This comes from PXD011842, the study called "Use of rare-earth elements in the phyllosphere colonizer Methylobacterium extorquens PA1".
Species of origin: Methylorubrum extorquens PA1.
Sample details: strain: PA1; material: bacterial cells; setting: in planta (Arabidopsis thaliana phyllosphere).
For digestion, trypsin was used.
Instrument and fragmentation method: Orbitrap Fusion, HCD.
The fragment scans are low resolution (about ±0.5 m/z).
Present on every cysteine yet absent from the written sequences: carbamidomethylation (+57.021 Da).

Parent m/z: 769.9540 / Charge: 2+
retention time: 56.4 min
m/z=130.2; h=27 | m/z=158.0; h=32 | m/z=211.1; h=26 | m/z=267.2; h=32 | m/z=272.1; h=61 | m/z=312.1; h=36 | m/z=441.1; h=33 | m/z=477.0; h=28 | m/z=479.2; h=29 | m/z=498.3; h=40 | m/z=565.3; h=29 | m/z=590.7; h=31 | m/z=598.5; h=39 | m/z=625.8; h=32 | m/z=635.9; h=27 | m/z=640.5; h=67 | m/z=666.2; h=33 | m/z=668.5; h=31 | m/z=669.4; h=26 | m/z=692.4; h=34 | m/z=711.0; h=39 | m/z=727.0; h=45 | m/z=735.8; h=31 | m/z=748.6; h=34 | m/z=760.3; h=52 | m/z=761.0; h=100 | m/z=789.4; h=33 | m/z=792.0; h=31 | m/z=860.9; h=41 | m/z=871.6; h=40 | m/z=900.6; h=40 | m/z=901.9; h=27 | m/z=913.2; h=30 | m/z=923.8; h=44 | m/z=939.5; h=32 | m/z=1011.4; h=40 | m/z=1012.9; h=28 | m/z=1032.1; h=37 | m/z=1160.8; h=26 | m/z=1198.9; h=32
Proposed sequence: LRAEGLTSLAPVVGR (probable)
Mods: none
Matched intensity: 18%
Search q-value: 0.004
Protein's organism: Methylorubrum extorquens
Observed mass: 1537.893 Da
Order not fixed by the main ion series: L1-A3, E4-L6, T7-L9, A10-R15
Peaks accounted for: 598.5 y6+; 640.5 b6+; 761.0 precursor-H2O++; 1012.9 y10+ or b10+; 1198.9 y12+